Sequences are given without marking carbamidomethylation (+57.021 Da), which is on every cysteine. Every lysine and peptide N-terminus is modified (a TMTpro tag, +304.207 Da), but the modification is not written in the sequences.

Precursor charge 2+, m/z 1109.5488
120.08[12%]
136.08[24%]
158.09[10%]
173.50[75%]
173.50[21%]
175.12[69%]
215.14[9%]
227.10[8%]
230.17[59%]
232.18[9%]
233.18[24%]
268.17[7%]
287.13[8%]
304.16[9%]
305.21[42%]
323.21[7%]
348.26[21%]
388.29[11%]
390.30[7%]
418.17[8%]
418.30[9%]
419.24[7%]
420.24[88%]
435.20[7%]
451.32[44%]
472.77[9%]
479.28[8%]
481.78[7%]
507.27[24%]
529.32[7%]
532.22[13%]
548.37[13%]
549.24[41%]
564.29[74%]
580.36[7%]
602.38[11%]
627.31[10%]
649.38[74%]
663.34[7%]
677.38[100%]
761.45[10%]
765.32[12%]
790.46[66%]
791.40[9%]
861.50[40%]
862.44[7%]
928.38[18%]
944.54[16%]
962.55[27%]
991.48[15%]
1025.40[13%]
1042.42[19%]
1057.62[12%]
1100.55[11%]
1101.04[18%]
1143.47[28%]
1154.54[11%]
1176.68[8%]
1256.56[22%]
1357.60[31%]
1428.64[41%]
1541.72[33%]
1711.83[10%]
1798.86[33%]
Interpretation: DSGIIATLTNYSENMER (confidence 0.99)
Calculated mass: 2217.0908 Da
Source protein: Protein TANC2 (Tanc2, F1LTE0)
Species: Rattus norvegicus
Precursor neutral mass: 2217.083 Da
Order not shown by the fragments: S12-E13
Labelled peaks:
120.08[12%] ?
136.08[24%] immonium Y
158.09[10%] y1-NH3
173.50[75%] ?
173.50[21%] ?
175.12[69%] y1
215.14[9%] int(TL)
227.10[8%] ?
230.17[59%] ?
232.18[9%] ?
233.18[24%] ?
268.17[7%] ?
287.13[8%] y2-NH3
304.16[9%] y2
305.21[42%] tag ion
323.21[7%] ?
348.26[21%] ?
388.29[11%] ?
390.30[7%] ?
418.17[8%] y3-NH3
418.30[9%] ?
419.24[7%] ?
420.24[88%] b1
435.20[7%] y3
451.32[44%] ?
472.77[9%] ?
479.28[8%] a2
481.78[7%] ?
507.27[24%] b2
529.32[7%] ?
532.22[13%] y4-NH3
548.37[13%] ?
549.24[41%] y4
564.29[74%] b3
580.36[7%] ?
602.38[11%] ?
627.31[10%] ?
649.38[74%] a4
663.34[7%] ?
677.38[100%] b4
761.45[10%] ?
765.32[12%] y6
790.46[66%] b5
791.40[9%] ?
861.50[40%] b6
862.44[7%] ?
928.38[18%] y7
944.54[16%] b7-H2O
962.55[27%] b7
991.48[15%] ?
1025.40[13%] y8-NH3
1042.42[19%] y8
1057.62[12%] b8-H2O
1100.55[11%] p-H2O²⁺
1101.04[18%] p-NH3²⁺
1143.47[28%] y9
1154.54[11%] ?
1176.68[8%] b9
1256.56[22%] y10
1357.60[31%] y11
1428.64[41%] y12
1541.72[33%] y13
1711.83[10%] y15
1798.86[33%] y16

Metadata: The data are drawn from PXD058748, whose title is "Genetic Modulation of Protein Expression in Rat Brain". The sample comes from Rattus norvegicus. Conditions of this sample: material: whole brain. Proteins were digested with trypsin. Tandem mass spectra were obtained on Orbitrap Fusion by means of HCD fragmentation.